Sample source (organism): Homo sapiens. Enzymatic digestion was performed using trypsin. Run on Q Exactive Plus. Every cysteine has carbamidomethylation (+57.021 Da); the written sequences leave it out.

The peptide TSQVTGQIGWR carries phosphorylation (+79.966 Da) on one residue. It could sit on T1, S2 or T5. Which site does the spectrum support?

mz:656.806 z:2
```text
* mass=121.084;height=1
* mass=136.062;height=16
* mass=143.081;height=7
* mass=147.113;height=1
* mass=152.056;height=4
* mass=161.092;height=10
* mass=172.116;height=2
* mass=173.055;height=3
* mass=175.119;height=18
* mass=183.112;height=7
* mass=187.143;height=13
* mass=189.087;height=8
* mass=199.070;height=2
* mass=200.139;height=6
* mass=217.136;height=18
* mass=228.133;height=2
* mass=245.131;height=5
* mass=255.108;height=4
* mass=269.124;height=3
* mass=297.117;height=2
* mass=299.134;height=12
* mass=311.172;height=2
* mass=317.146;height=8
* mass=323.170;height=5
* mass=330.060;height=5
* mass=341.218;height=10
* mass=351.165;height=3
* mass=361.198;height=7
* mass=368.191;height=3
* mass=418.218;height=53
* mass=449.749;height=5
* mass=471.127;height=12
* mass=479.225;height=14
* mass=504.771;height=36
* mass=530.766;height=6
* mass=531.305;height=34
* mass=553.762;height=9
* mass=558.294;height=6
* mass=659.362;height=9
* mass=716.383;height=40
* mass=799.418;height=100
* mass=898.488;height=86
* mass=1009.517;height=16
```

The ions b2 at 189.087 and b3 at 317.146 fit T5 and not S2. Ion(s) b2 at 189.087 and b3 at 317.146: match for T5, no match for T1. TSQVT(ph)GQIGWR, with T5 as the site.

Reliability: 99%
Assignments: a2 (161.092); y1 (175.119); b2 (189.087); int. QV-CO (200.139); int. QV (228.133); b3-H2O (299.134); b3 (317.146); y2 (361.198); y3 (418.218); y8-H3PO4++ (449.749); y4 (531.305); y9-H2O++ (553.762); y5 (659.362); y6 (716.383); y7-H3PO4 (799.418); y8-H3PO4 (898.488)